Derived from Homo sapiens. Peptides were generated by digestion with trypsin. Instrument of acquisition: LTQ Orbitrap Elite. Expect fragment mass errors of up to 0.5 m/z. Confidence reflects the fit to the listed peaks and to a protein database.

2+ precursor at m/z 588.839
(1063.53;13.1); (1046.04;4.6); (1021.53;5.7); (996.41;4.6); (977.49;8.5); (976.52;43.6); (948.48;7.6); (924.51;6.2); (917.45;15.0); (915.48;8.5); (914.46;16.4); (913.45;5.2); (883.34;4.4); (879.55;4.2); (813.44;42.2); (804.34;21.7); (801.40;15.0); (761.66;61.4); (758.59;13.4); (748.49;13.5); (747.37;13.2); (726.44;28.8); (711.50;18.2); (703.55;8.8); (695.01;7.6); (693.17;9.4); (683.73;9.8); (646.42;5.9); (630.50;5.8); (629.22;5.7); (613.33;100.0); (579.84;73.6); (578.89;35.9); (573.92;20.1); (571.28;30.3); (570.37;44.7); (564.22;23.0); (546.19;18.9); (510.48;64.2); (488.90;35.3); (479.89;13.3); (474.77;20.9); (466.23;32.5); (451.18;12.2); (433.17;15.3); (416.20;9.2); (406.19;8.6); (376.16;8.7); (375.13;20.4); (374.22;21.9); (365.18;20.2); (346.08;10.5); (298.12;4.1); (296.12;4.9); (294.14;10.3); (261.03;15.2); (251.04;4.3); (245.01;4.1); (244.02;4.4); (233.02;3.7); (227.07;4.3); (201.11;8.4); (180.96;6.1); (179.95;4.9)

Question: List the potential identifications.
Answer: ISYSLFTALR[+6.0201] [0.99]

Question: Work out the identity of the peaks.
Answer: 613.33 is y5+ | 579.84 is precursor-H2O++ | 976.52 is y8+ | 813.44 is y7+ | 488.90 is y8++ | 466.23 is y4+ | 726.44 is y6+ | 564.22 is b5+ | 365.18 is y3+ | 546.19 is b5-H2O+ | 433.17 is b4-H2O+ | 479.89 is y8-H2O++ | 1063.53 is y9+ | 451.18 is b4+ | 346.08 is b3-H2O+ | 294.14 is y2+ | 977.49 is y8+ M+1 | 201.11 is b2+ | 180.96 is y1+ | 996.41 is b9+ | 883.34 is b8+ | 298.12 is y5-H2O++